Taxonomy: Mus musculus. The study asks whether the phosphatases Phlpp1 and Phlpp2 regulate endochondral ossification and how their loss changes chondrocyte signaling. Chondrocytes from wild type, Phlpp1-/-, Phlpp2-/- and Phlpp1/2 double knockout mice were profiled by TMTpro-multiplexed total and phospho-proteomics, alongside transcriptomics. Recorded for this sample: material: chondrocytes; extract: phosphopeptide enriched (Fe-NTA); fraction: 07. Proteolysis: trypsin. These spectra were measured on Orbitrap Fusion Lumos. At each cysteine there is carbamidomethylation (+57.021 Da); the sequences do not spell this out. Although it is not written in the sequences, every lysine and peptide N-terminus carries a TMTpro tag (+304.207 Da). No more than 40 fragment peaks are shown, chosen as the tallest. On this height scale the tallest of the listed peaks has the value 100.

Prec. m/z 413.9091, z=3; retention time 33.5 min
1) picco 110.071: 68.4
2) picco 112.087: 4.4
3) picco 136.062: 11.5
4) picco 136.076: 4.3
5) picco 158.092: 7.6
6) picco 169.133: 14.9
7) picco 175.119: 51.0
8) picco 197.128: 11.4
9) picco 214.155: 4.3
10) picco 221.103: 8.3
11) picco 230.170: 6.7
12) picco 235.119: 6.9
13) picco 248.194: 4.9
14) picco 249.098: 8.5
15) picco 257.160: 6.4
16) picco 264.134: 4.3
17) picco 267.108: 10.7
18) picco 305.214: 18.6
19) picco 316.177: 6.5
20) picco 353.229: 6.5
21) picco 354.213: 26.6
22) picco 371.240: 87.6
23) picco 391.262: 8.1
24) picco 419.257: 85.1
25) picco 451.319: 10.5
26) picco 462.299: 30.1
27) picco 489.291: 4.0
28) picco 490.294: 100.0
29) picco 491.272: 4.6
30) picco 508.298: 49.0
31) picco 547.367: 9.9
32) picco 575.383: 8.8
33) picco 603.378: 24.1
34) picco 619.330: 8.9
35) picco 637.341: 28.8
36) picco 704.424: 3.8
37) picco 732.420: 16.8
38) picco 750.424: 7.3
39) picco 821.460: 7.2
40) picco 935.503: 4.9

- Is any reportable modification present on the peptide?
  No modification to report.

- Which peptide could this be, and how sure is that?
  NAIEHPVR
Chance of being right: 0.99

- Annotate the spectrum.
  immonium H at 110.071 | immonium R-NH3 at 112.087 | y1-NH3 at 158.092 | internal PV-CO at 169.133 | y1 at 175.119 | internal PV at 197.128 | internal HP at 235.119 | internal EH-H2O at 249.098 | y2-NH3 at 257.160 | internal EH at 267.108 | whole tag at 305.214 | y3-H2O at 353.229 | y3-NH3 at 354.213 | y3 at 371.240 | a1 at 391.262 | b1 at 419.257 | a2 at 462.299 | b2 at 490.294 | y4-NH3 at 491.272 | y4 at 508.298 | a3 at 575.383 | b3 at 603.378 | y5-H2O at 619.330 | y5 at 637.341 | a4 at 704.424 | b4 at 732.420 | y6 at 750.424 | y7 at 821.460

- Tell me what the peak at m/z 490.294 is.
  For m/z 490.294, the assignment is b2: the first 2 residues (NA), charge 1+.